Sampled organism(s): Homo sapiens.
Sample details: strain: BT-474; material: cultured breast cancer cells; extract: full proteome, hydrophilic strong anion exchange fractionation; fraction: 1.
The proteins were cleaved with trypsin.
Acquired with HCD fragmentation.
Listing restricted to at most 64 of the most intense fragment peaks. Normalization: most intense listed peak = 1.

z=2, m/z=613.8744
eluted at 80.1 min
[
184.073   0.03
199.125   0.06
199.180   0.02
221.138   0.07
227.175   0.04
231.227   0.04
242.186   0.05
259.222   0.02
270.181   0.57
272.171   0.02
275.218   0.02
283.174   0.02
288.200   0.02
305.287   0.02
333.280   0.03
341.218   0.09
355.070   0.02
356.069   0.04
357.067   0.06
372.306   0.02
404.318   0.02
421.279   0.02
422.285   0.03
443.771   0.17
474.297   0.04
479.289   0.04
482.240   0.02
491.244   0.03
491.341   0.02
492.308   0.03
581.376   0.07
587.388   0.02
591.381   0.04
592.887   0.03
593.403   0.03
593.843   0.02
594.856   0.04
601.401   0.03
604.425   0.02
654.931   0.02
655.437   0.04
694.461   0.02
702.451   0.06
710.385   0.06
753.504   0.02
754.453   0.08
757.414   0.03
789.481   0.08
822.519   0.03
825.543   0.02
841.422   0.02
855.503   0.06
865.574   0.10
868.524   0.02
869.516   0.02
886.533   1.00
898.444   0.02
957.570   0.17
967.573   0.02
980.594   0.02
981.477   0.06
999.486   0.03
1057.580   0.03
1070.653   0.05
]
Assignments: {"y2": 288.200, "y5": 601.401, "y6": 702.451, "y7": 789.481, "y8": 886.533, "y8^2": 443.771, "y9": 957.570, "y9^2": 479.289, "y10": 1070.653, "b2": 270.181, "b3": 341.218, "y8-H2O": 868.524, "a2": 242.186, "int(LL-CO)": 199.180, "int(LL)": 227.175}
Top hit: [Carbamyl]-LLAPSTSLLLR
ID confidence: high, 99%
Chemical formula: C55H99N15O16; Precursor mass error: -4.2 ppm; Bonds covered: 7 of 10; Neutral mass: 1225.734 Da; Stretches of unproven order: S7-L9, L10-R11